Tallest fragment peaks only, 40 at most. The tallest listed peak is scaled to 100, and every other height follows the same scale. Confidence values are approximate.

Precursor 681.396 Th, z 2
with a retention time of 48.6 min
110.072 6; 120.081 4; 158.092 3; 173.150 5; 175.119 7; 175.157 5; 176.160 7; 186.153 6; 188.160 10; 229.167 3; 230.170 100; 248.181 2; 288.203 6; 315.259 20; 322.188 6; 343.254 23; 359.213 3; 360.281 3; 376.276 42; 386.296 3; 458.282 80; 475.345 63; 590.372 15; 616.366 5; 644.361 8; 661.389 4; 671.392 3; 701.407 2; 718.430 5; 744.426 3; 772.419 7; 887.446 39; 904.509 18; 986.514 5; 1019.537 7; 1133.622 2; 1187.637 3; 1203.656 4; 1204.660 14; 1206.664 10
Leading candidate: (+229.16)-LDWQDVK(+229.16) [0.99]
Modifications: a TMT 6/10/11-plex tag on the N-terminus and a TMT 6/10/11-plex tag on K7
Calculated mass: 1360.7756 Da
Share of listed intensity explained: 79%
Cleavages seen: 6 of 6
Order taken from the database: none
Peaks accounted for: 230.170 -> tag ion, 458.282 -> b2, 475.345 -> y2, 376.276 -> y1, 887.446 -> b5, 343.254 -> b1, 315.259 -> a1, 904.509 -> y5, 590.372 -> y3, 644.361 -> b3, 1019.537 -> y6, 772.419 -> b4, 616.366 -> a3, 986.514 -> b6, 718.430 -> y4, 744.426 -> a4, 701.407 -> y4-NH3

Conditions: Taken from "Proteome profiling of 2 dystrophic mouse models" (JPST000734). Sampled organism(s): Mus musculus. Sample conditions: strain: C57BL/6 background; material: tibialis anterior muscle; health: mixed: healthy and Duchenne muscular dystrophy models; time: 16 weeks of age; multiplexed genotypes: wild type, mdx, mdx52 (3 mice each); fraction: IEF fraction 29. Enzyme used for proteolysis: trypsin. Fragmentation: HCD; instrument: Q Exactive.